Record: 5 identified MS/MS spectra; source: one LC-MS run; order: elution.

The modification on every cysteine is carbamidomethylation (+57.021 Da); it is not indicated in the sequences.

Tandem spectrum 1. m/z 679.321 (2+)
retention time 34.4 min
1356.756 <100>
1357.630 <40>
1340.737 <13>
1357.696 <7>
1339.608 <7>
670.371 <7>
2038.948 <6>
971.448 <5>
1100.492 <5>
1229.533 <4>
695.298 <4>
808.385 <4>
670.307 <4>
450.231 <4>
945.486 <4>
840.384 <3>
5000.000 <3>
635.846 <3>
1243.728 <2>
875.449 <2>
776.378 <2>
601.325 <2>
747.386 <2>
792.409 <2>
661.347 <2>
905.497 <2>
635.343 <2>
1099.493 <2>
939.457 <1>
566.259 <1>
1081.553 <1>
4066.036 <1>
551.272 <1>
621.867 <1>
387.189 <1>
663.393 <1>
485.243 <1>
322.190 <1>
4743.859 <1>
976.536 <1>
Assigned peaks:
322.19  y2
566.26  y4
695.30  y5
808.39  y6
971.45  y7
1100.49  y8
1229.53  y9
387.19  b3
670.31  precursor-H2O 2+
1357.63  precursor
Sequence: KEEYLEDEFR
Confidence: 90%
Intensity explained: 27%; Residues the ladder does not order: D7-E8, F9-R10

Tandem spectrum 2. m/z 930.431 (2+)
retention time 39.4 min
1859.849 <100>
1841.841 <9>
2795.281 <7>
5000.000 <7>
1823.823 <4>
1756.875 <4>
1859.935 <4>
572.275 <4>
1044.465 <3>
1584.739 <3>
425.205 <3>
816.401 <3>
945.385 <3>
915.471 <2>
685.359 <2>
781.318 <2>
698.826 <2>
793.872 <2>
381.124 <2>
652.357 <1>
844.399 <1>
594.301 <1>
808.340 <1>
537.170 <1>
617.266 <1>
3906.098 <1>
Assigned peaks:
425.21  y3
572.28  y4
915.47  y7
698.83  y11 2+
1584.74  y13
808.34  b8
945.39  b9
1859.85  precursor
Sequence: SSTTSTNEHIMVFYDK
Confidence: 90%
Intensity explained: 68%; Residues the ladder does not order: S1-T3, T4-S5, T6-E8, I10-V12, Y14-K16

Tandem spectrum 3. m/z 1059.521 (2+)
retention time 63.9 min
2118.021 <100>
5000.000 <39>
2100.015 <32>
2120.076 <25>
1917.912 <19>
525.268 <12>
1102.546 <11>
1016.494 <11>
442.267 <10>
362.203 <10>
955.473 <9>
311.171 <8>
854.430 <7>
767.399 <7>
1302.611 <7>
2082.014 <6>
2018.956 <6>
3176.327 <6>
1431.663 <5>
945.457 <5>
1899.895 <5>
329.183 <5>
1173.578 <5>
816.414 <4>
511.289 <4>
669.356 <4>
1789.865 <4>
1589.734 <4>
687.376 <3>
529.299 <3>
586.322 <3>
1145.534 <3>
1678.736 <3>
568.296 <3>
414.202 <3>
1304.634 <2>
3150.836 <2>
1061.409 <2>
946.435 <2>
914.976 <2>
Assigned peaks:
362.20  y3
525.27  y4
767.40  y6
854.43  y7
955.47  y8
1102.55  y9
1173.58  y10
1302.61  y11
1431.66  y12
1589.73  y14
1789.87  y16
1917.91  y17
2018.96  y18
329.18  b3
442.27  b4
529.30  b5
586.32  b6
687.38  b7
816.41  b8
945.46  b9
1016.49  b10
1899.90  y17-H2O
311.17  b3-H2O
511.29  b5-H2O
669.36  b7-H2O
2118.02  precursor
Sequence: VTQLSGTEEAFTSELYTNK
Confidence: 99%
Intensity explained: 68%; Residues the ladder does not order: E14-L15, T17-K19

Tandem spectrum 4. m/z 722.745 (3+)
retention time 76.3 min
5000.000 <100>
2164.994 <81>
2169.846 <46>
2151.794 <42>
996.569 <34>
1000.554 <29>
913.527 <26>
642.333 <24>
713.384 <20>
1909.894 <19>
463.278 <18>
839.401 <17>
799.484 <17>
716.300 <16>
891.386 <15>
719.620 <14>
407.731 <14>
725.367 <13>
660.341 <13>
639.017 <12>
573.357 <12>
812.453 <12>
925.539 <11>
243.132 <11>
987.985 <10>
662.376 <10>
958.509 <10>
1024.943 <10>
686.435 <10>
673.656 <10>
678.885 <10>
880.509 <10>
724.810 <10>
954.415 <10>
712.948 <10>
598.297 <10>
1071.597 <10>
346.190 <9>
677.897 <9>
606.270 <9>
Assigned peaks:
799.48  y7
913.53  y8
1000.55  y9
1071.60  y10
677.90  y13 2+
713.38  b7
812.45  b8
925.54  b9
463.28  b9 2+
996.57  b10
Sequence: SKPTDLAVIAVASNNLAVLNR
Confidence: 90%
Intensity explained: 24%; Residues the ladder does not order: S1-A7, N15-R21

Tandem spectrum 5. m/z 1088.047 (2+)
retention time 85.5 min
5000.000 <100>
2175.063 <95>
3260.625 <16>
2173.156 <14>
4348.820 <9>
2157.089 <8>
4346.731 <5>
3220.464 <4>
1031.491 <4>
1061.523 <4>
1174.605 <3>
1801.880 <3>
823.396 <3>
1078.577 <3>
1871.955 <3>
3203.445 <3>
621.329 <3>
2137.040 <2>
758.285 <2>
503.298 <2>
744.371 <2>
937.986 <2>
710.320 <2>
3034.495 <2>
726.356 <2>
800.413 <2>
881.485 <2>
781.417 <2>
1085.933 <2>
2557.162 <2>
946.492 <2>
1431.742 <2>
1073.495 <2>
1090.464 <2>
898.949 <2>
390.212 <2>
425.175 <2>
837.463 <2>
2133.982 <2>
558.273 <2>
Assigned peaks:
390.21  y4
503.30  y5
946.49  y10
1061.52  y11
1174.61  y12
1431.74  y15
937.99  y19 2+
558.27  b5
744.37  b7
800.41  y17-H2O 2+
726.36  b7-H2O
Sequence: QATWASVSGILDDGGTIIGSAR
Confidence: 90%
Intensity explained: 8%; Residues the ladder does not order: Q1-T3, W4-A5, S6-V7, S8-I10, D13-I17, G19-R22

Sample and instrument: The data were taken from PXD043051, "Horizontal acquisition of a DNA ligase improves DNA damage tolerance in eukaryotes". Species: Adineta vaga. The sample: material: whole animal soluble protein extract. Protease: trypsin. Analysis was carried out on timsTOF Pro.